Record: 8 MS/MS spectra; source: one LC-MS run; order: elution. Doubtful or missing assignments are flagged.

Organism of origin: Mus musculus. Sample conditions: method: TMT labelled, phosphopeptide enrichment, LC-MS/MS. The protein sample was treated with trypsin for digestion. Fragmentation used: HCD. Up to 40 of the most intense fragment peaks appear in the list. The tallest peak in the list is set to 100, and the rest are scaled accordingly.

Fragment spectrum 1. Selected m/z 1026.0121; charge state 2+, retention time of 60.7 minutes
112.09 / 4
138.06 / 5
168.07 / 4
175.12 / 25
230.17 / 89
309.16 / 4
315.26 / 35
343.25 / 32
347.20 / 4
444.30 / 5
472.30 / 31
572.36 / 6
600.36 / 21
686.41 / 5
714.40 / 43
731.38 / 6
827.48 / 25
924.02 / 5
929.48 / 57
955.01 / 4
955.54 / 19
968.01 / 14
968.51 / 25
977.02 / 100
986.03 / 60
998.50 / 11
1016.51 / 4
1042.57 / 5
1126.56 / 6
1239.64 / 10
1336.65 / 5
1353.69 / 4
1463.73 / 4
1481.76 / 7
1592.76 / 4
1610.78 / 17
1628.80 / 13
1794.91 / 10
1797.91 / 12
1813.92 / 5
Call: (tmt)-IEQNLQS(ph)PTQQQTAR (strong); else (tmt)-IEQNLQSPT(ph)QQQTAR (very weak)
PTMs: a TMT 6/10/11-plex tag on the N-terminus and phosphorylation on S7 | Source protein: Serine/threonine-protein kinase ULK1 (Ulk1, O70405)
Matched peaks (best match):
- parent-H3PO4^2+, 977.02
- whole tag, 230.17
- y8, 929.48
- b4, 714.40
- a1, 315.26
- b1, 343.25
- b2, 472.30
- y1, 175.12
- b5, 827.48
- b3, 600.36
- b6, 955.54
- y14-H3PO4, 1610.78
- y9-H3PO4, 998.50
- y11-H3PO4, 1239.64
- y13-H3PO4, 1481.76
- a3, 572.36
- y10-H3PO4, 1126.56
- y6, 731.38
- a2, 444.30
- a4, 686.41
- imm(R-NH3), 112.09
- y12-H3PO4, 1353.69
- y3, 347.20

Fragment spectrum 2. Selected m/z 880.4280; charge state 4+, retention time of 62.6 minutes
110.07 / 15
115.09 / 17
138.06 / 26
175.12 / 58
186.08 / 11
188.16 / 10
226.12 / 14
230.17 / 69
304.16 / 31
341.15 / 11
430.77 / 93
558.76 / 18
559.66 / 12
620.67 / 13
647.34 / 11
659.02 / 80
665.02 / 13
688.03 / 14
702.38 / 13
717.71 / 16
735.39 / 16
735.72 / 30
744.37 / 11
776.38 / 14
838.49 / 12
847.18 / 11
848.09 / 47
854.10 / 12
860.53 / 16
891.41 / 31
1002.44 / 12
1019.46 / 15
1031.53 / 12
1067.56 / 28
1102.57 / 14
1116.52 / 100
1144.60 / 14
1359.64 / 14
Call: (tmt)-K(tmt)SADAGSQK(tmt)DSDDS(ph)AATPQDETIEER (weak); else (tmt)-K(tmt)SADAGSQK(tmt)DS(ph)DDSAATPQDETIEER (very weak)
Source protein: Triple functional domain protein (Trio, Q0KL02)
Matched peaks (best match):
- y9, 1116.52
- b4^2+, 430.77
- whole tag, 230.17
- y1, 175.12
- y2, 304.16
- y7, 891.41
- y9^2+, 558.76
- b4, 860.53
- y8, 1019.46
- b16-H3PO4^2+, 1102.57
- y6, 776.38
- internal PQ, 226.12
- y12, 1359.64
- b13^3+, 665.02
- b14-H3PO4^2+, 1031.53
- b10^2+, 838.49
- y8-NH3, 1002.44
- y5, 647.34
- internal PQD, 341.15
- b15^3+, 744.37

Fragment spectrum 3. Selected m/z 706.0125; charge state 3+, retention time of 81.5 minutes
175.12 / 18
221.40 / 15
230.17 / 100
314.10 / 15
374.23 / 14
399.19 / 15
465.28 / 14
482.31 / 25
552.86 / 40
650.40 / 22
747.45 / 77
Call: (ac)-SDS(ph)LDNEEK(tmt)PPAPPLR (weak); else (ac)-S(ph)DSLDNEEK(tmt)PPAPPLR (weak)
Source protein: Serine/threonine-protein kinase PAK 3 (Pak3, Q61036)
Matched peaks (best match):
- whole tag, 230.17
- y7, 747.45
- y8^2+, 552.86
- y4, 482.31
- y6, 650.40
- y1, 175.12
- b3-H3PO4, 314.10
- y7^2+, 374.23
- y4-NH3, 465.28

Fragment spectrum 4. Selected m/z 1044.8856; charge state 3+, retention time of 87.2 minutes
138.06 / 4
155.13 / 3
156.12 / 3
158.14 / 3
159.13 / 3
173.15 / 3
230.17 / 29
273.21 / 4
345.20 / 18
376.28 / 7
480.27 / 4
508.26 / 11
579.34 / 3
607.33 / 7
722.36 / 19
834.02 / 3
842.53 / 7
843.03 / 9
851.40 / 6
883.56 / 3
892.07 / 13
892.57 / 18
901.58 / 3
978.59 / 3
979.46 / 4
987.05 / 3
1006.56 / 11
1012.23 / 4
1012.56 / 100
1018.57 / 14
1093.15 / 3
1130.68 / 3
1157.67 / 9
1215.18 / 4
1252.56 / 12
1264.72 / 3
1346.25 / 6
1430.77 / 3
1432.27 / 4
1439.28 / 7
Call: (tmt)-DYVDEQTGDVPVK(tmt)SVS(ph)RETLK(tmt) (weak); else (tmt)-DYVDEQTGDVPVK(tmt)S(ph)VSRETLK(tmt) (very weak); else (tmt)-DYVDEQTGDVPVK(tmt)SVSRET(ph)LK(tmt) (very weak)
Source protein: Syndetin (Vps50, Q8CI71)
Matched peaks (best match):
- whole tag, 230.17
- b4, 722.36
- y12-H3PO4^2+ isotope, 892.57
- b1, 345.20
- y14-NH3^2+, 1018.57
- y12-H3PO4^2+, 892.07
- b9, 1252.56
- b2, 508.26
- y11-H3PO4^2+ isotope, 843.03
- b3, 607.33
- y1, 376.28
- y11-H3PO4^2+, 842.53
- b5, 851.40
- a2, 480.27
- b6, 979.46
- parent-H3PO4^3+, 1012.23
- a3, 579.34
- y8-H3PO4, 1130.68

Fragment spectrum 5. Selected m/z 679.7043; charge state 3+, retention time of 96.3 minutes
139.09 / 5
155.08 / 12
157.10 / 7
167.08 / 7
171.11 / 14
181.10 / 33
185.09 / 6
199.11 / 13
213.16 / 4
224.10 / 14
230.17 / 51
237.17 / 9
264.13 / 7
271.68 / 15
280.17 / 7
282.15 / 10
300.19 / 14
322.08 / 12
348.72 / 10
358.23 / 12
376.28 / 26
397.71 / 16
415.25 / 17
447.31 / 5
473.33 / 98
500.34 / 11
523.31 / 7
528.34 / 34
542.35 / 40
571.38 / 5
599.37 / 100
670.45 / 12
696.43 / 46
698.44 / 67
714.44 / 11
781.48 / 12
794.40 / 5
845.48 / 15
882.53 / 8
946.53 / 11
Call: (tmt)-QGIAVM(ox)TPTVPGS(ph)PK(tmt) (very strong)
PTMs: a TMT 6/10/11-plex tag on the N-terminus, oxidation on M6, phosphorylation on S13 and a TMT 6/10/11-plex tag on K15 | Source protein: SH3 and multiple ankyrin repeat domains protein 2 (Shank2, Q80Z38)
Matched peaks:
- b4, 599.37
- y2, 473.33
- b5, 698.44
- whole tag, 230.17
- y5-H3PO4, 696.43
- y3-H3PO4, 542.35
- b3, 528.34
- internal TP-H2O, 181.10
- y1, 376.28
- b2, 415.25
- y5^2+, 397.71
- y3-H3PO4^2+, 271.68
- b6, 845.48
- internal GI, 171.11
- y4-H3PO4^2+, 300.19
- internal TP, 199.11
- b6-CH4SO, 781.48
- b1, 358.23
- internal PGS(ph), 322.08
- internal PG, 155.08
- a5, 670.45
- a3, 500.34
- b7, 946.53
- y5-H3PO4^2+, 348.72
- y2^2+, 237.17
- b7-CH4SO, 882.53
- y5, 794.40
- a4, 571.38

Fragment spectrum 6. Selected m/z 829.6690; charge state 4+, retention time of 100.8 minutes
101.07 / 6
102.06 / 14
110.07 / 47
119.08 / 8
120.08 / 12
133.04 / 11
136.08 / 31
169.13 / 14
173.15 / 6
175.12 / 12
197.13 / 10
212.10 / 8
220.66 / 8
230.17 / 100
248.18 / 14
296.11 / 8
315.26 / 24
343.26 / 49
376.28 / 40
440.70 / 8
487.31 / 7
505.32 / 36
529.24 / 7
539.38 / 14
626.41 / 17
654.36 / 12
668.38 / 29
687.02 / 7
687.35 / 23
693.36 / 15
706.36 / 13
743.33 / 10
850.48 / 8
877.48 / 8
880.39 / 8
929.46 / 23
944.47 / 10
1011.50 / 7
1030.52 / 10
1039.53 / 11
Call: (tmt)-LPVSS(ph)STSNLHVDREQDVITC(cam)YEK(tmt) (very weak); else (tmt)-LPVSSS(ph)TSNLHVDREQDVITC(cam)YEK(tmt) (very weak); else (tmt)-LPVSSSTS(ph)NLHVDREQDVITC(cam)YEK(tmt) (very weak); else (tmt)-LPVSSST(ph)SNLHVDREQDVITC(cam)YEK(tmt) (very weak)
Source protein: Tetratricopeptide repeat protein 7B (Ttc7b, E9Q6P5)
Matched peaks (best match):
- whole tag, 230.17
- b1, 343.26
- imm(H), 110.07
- y1, 376.28
- y2, 505.32
- imm(Y), 136.08
- y3, 668.38
- a1, 315.26
- y5, 929.46
- b4, 626.41
- internal PV-CO, 169.13
- b3, 539.38
- imm(E), 102.06
- imm(C(cam)), 133.04
- internal PV, 197.13
- y2-H2O, 487.31
- internal DREQ, 529.24
- imm(Q), 101.07

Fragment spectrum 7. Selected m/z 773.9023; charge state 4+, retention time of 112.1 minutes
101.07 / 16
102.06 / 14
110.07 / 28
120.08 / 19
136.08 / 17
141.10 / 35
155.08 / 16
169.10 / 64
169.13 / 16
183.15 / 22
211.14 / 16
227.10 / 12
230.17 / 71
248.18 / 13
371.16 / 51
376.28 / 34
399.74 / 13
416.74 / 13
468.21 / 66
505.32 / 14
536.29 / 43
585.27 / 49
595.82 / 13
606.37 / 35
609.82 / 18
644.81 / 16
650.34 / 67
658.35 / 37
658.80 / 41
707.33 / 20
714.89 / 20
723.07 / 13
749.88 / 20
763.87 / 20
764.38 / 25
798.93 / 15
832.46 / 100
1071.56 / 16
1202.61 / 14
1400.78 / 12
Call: (tmt)-LTRES(ph)GTDFPIPAVPPGTDPETEK(tmt) (weak); else (tmt)-LT(ph)RESGTDFPIPAVPPGTDPETEK(tmt) (very weak)
Source protein: Septin-4 (Septin4, P28661)
Matched peaks (best match):
- y5, 832.46
- whole tag, 230.17
- y10^2+, 650.34
- internal PPGTD, 468.21
- internal PA, 169.10
- internal PGTD, 371.16
- b8^2+, 585.27
- b8-H3PO4^2+, 536.29
- b9^2+, 658.80
- b10-H3PO4^2+, 658.35
- internal PA-CO, 141.10
- y3, 606.37
- y1, 376.28
- internal PI-CO, 183.15
- b10^2+, 707.33
- b11-H3PO4^2+, 714.89
- imm(F), 120.08
- b9-H3PO4^2+, 609.82
- b8-H3PO4, 1071.56
- internal PG, 155.08
- internal PI, 211.14
- b13-H3PO4^2+, 798.93
- y9, 1202.61
- y2, 505.32
- imm(E), 102.06
- y5^2+, 416.74
- b5-H3PO4^2+, 399.74
- internal PE, 227.10

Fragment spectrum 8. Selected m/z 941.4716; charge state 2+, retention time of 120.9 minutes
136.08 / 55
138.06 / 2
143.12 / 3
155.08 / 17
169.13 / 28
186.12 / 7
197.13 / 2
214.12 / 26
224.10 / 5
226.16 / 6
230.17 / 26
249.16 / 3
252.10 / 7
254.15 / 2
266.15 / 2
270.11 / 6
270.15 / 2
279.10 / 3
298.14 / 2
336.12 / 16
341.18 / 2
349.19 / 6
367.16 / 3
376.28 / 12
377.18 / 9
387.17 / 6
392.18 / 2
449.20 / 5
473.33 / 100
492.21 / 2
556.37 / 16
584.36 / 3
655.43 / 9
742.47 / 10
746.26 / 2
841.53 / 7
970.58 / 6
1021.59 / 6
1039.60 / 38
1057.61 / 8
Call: (tmt)-NGSMGS(ph)PVNQQPK(tmt) (strong)
PTMs: a TMT 6/10/11-plex tag on the N-terminus, phosphorylation on S6 and a TMT 6/10/11-plex tag on K13 | Source protein: Protein FAM219A (Fam219a, Q9D772)
Matched peaks:
- y2, 473.33
- y7, 1039.60
- whole tag, 230.17
- y1, 376.28
- y3-NH3, 584.36